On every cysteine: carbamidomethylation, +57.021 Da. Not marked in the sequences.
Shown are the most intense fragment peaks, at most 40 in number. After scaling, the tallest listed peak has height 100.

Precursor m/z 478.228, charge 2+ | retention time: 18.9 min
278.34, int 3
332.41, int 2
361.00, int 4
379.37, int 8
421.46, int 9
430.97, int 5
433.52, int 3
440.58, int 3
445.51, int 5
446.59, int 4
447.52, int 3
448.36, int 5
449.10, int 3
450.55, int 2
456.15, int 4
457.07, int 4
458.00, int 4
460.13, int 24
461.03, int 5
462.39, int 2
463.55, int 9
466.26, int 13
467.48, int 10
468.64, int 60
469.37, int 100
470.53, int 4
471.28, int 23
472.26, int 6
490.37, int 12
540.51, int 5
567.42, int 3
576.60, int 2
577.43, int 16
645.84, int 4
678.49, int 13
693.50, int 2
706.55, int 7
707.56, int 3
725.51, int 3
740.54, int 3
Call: GGYTSGTFR(+10)
How sure: very high
Modified residues: a heavy SILAC label on R9 | Monoisotopic mass: 954.4435 Da | Share of listed intensity explained: 45% | Bonds covered: 5 of 8 | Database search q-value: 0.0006 | From protein: DNA replication licensing factor MCM3 (MCM3, P25205) | Taxon: Homo sapiens | Observed mass: 954.441 Da | Order taken from the database: G6-T7, F8-R9
Peak identities: y2 = 332.41, y4 = 490.37, y5 = 577.43, y6 = 678.49, y7++ = 421.46, b3 = 278.34, b4 = 379.37, b5 = 466.26, b5-H2O = 448.36, precursor-H2O++ = 469.37

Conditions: Taxonomy: Homo sapiens. SILAC heavy/light cells mixed, anti-FLAG iChIP, short SDS-PAGE cut into 6 gel pieces, in-gel trypsin digestion; nano-LC C18 reversed phase on LTQ Orbitrap Velos. Sample conditions: strain: HCT116; material: cells; treatment: anti-FLAG immunoprecipitation (iChIP of p16INK4A locus). Enzyme: trypsin. Which instrument and fragmentation? LTQ Orbitrap Velos and CID. Fragment tolerance: 0.5 m/z.